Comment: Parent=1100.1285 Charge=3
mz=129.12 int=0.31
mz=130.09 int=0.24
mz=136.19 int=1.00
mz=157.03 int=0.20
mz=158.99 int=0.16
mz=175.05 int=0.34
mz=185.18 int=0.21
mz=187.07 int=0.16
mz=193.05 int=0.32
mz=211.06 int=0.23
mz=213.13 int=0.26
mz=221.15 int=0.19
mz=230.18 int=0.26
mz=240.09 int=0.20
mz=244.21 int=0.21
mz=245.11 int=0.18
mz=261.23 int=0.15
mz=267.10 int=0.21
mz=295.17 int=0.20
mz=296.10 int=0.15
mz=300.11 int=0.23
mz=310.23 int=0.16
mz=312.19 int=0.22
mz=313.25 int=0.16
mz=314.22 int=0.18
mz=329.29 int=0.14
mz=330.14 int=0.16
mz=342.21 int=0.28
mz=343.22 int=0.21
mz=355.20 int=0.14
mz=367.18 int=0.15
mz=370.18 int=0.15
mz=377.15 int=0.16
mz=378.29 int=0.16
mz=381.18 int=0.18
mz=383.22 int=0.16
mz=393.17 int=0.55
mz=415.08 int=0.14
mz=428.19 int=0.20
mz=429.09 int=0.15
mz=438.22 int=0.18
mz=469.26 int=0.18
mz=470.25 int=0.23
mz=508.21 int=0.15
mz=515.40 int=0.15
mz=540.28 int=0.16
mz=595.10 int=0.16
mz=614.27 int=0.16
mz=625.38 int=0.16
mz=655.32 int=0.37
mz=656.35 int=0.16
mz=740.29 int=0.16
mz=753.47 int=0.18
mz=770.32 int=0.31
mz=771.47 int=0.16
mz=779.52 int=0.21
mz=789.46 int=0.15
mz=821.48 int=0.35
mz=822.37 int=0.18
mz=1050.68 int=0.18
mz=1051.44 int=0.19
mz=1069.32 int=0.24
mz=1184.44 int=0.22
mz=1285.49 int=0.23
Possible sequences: no confident match

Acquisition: Sample source (organism): Mus musculus. The data come from Orbitrap Fusion Lumos. Fragment m/z values are accurate only to about 0.5.